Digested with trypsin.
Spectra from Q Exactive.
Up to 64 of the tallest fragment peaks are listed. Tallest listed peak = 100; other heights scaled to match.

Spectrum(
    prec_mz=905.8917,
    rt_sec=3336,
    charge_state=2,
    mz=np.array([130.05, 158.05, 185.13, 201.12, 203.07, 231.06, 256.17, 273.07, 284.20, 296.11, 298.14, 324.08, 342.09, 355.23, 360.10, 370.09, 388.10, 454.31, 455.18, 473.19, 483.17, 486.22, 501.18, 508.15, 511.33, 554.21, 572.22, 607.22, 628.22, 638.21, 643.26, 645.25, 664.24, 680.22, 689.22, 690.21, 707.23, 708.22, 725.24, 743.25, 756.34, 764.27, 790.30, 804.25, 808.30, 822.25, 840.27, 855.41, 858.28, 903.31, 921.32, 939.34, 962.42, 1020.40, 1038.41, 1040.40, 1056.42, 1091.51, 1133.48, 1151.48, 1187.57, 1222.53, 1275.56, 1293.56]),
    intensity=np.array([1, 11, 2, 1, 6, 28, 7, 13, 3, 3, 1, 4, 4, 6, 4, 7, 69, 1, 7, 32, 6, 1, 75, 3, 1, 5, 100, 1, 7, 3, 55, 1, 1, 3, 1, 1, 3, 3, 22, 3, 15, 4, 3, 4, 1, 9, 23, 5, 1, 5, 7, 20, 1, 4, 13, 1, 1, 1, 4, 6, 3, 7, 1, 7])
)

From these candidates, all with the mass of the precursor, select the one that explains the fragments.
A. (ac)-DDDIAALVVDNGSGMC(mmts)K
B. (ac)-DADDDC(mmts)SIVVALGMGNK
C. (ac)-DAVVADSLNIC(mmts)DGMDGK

Choice A ((ac)-DDDIAALVVDNGSGMC(mmts)K).

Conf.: 0.98
Labelled peaks: 130.05 a1; 158.05 b1; 185.13 IA internal; 203.07 DD-CO internal; 231.06 DD internal; 256.17 IAA internal; 273.07 b2; 284.20 ALV internal; 296.11 y2; 355.23 AALV internal; 360.10 a3; 370.09 b3-H2O; 388.10 b3; 473.19 a4; 483.17 b4-H2O; 501.18 b4; 554.21 b5-H2O; 572.22 b5; 628.22 y6; 643.26 b6; 725.24 y7-NH3; 756.34 b7; 840.27 y8-NH3; 855.41 b8; 939.34 y9-NH3; 1038.41 y10-NH3; 1222.53 y12-NH3; 1293.56 y13-NH3